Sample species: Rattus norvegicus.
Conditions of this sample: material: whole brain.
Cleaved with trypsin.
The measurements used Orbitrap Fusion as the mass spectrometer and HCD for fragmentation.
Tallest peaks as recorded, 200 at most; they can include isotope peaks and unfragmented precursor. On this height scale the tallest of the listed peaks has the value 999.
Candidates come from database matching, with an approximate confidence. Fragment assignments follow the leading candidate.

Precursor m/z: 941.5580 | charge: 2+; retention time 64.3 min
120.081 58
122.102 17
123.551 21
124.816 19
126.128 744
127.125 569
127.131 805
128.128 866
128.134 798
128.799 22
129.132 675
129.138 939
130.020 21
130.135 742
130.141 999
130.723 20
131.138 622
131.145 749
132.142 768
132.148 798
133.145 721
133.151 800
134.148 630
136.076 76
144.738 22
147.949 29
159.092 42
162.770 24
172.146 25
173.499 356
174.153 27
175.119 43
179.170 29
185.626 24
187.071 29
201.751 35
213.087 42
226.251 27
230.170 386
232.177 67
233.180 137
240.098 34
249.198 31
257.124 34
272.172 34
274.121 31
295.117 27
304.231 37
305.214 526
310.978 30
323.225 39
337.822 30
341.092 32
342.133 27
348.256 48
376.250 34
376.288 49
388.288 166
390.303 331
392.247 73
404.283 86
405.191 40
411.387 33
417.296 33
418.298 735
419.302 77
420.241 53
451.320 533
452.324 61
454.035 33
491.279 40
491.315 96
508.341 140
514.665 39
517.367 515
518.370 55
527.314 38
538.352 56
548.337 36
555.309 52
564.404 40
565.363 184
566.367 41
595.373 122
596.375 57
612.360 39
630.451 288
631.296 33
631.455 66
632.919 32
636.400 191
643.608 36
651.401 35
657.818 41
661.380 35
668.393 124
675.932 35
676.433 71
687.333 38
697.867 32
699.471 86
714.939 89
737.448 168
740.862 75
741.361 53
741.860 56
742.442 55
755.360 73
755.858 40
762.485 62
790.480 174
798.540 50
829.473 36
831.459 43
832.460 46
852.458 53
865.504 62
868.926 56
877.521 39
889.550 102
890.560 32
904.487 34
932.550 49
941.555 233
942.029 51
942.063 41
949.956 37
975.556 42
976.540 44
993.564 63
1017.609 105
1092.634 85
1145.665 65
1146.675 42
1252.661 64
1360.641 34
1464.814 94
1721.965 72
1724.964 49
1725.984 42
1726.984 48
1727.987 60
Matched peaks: 130.141 = tag reporter, 129.138 = tag reporter, 128.128 = tag reporter, 127.131 = tag reporter, 133.151 = tag reporter, 128.134 = tag reporter, 132.148 = tag reporter, 132.142 = tag reporter, 131.145 = tag reporter, 126.128 = tag reporter, 130.135 = tag reporter, 418.298 = b1, 133.145 = tag reporter, 129.132 = tag reporter, 134.148 = tag reporter, 131.138 = tag reporter, 127.125 = tag reporter, 451.320 = y1, 305.214 = whole tag, 517.367 = b2, 390.303 = a1, 630.451 = b3, 941.555 = precursor^2, 636.400 = y3, 565.363 = y2, 790.480 = b4, 737.448 = y4, 1017.609 = b6, 889.550 = b5, 1464.814 = y10, 1092.634 = y7, 419.302 = b1+i, 631.455 = b3+i, 1145.665 = b7, 1252.661 = y8, 993.564 = y6, 762.485 = a4, 865.504 = y5, 452.324 = y1+i, 518.370 = b2+i, 932.550 = precursor-H2O^2, 976.540 = y6-NH3, 1146.675 = b7+i, 975.556 = y6-H2O, 566.367 = y2+i, 942.063 = precursor^2+i, 548.337 = y2-NH3, 257.124 = int(QQ), 890.560 = b5+i, 274.121 = int(IC(+57.02))
Proposed peptide: (+304.21)-IVIC(+57.02)VQQTANK(+304.21) (99%)
Elemental formula: C70[13C]14H146N18[15N]4O23S
Precursor error: +0.6 ppm
Bond coverage: 10 of 10
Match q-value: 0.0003
Precursor neutral mass: 1881.101 Da